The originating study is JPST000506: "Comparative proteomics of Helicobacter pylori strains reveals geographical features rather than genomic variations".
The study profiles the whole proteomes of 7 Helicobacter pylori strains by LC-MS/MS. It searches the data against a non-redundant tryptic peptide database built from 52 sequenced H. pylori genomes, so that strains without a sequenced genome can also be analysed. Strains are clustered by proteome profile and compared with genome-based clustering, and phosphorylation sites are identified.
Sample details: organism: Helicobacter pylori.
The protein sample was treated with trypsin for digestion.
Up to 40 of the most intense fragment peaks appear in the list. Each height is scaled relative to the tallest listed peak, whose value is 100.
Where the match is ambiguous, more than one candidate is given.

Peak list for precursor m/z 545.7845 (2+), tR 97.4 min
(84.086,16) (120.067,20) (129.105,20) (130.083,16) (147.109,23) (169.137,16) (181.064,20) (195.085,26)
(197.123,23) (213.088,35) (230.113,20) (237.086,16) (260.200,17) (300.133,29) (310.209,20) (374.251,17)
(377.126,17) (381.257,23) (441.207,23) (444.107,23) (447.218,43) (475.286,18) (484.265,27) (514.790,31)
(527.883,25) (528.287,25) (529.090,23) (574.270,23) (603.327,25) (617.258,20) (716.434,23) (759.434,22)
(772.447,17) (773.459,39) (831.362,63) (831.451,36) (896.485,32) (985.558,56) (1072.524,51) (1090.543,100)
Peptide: [Carbamidomethyl]-HHLEQELK
How sure: likely
Not ruled out: H[Carbamidomethyl]HLEQELK (long shot)
Localization is not certain.
Precursor neutral mass: 1089.554 Da
Peaks accounted for (best match): 831.362 (b6), 896.485 (y7), 195.085 (b1), 574.270 (b4), 759.434 (y6), 260.200 (y2)